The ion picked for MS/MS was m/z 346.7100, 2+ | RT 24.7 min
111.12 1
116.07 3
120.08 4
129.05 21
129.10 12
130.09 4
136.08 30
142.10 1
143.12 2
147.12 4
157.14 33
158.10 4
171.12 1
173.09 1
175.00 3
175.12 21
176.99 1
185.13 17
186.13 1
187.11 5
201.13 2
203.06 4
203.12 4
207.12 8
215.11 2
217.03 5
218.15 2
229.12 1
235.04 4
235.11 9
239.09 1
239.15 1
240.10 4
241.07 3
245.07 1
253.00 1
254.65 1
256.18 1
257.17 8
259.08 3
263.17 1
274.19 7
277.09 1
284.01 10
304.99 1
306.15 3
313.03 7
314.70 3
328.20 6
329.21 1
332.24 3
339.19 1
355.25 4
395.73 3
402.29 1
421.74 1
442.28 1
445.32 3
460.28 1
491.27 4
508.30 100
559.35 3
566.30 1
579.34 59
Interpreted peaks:
| m/z | ion |
|---|---|
| 175.12 | y1+ +R |
| 274.19 | y2+ +V |
| 508.30 | y4+ +YA |
| 254.65 | y4++ |
| 579.34 | y5+ +A |
| 185.13 | b2+ +LA |
| 158.10 | y1-NH3+ |
| 256.18 | y2-H2O+ |
| 257.17 | y2-NH3+ |
| 328.20 | y3-NH3+ |
| 491.27 | y4-NH3+ |
| 157.14 | a2+ |
| 143.12 | int(AV-CO) |
| 171.12 | int(AV) |
| 207.12 | int(AY-CO) |
| 235.11 | int(AY) |
| 306.15 | int(AYA) |
| 136.08 | imm(Y) |
Putative peptide: LAYAVR (85%)
PTMs: none
Molecular formula: C32H53N9O8
Calculated monoisotopic mass: 691.4017 Da
Precursor error: +5.4 ppm
Bond coverage: 4 of 5
Precursor neutral mass: 691.405 Da
Stretches of unproven order: Y3-A4

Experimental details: This sample is of Homo sapiens origin. enzyme=trypsin. Tandem mass spectra were obtained by HCD.